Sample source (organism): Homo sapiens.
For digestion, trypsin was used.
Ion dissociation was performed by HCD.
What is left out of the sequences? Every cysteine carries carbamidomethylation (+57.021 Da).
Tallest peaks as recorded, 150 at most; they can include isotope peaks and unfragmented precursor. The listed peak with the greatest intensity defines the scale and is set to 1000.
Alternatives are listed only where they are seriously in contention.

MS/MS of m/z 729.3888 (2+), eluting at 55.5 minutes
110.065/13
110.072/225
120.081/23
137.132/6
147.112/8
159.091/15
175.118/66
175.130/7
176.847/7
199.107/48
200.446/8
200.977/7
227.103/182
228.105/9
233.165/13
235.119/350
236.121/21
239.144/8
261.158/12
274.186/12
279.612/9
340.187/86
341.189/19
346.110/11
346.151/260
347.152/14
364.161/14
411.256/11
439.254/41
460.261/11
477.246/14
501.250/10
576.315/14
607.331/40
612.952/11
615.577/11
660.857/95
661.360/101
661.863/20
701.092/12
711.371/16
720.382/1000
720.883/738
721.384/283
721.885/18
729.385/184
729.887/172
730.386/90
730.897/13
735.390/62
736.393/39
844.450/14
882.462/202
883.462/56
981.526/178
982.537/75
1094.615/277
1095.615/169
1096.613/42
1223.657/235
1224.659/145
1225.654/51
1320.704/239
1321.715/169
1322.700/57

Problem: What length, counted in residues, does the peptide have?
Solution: Residue count: 11.

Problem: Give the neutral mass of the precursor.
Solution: With 1.00728 as the proton mass, (m/z − 1.00728) × 2 = 1456.763 Da.

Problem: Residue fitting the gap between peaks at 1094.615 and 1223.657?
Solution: The two peaks differ by 129.042; this matches glutamate (E), residue mass 129.043.

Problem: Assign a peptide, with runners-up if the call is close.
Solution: HPEIVFQFWVR
Conf.: high

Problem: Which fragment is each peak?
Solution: imm(H) = 110.072, imm(F) = 120.081, imm(W) = 159.091, y1 = 175.118, internal PE-28 = 199.107, internal PE = 227.103, internal PE isotope = 228.105, b2 = 235.119, b2 isotope = 236.121, y2 = 274.186, internal PEI = 340.187, internal PEI isotope = 341.189, b3-18 = 346.151, b3-18 isotope = 347.152, b3 = 364.161, internal PEIV = 439.254, y3 = 460.261, b4 = 477.246, b5 = 576.315, y4 = 607.331, y10^2 = 660.857, y10^2 isotope = 661.360, y10^2 2nd isotope = 661.863, precursor-18^2 = 720.382, precursor-18^2 isotope = 720.883, precursor-18^2 2nd isotope = 721.384, precursor-18^2 3rd isotope = 721.885, precursor^2 = 729.385, precursor^2 isotope = 729.887, precursor^2 2nd isotope = 730.386, y5 = 735.390, y5 isotope = 736.393, y6 = 882.462, y6 isotope = 883.462, y7 = 981.526, y7 isotope = 982.537, y8 = 1094.615, y8 isotope = 1095.615, y8 2nd isotope = 1096.613, y9 = 1223.657, y9 isotope = 1224.659, y9 2nd isotope = 1225.654, y10 = 1320.704, y10 isotope = 1321.715

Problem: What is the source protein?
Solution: Golgi-associated RAB2 interactor protein 1A (GARIN1A, Q6NXP2), residues 159 to 169.

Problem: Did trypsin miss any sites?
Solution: No.

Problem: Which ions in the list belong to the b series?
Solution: b2, b3, b4 and b5.

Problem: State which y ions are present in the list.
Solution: y1, y2, y3, y4, y5, y6, y7, y8, y9 and y10.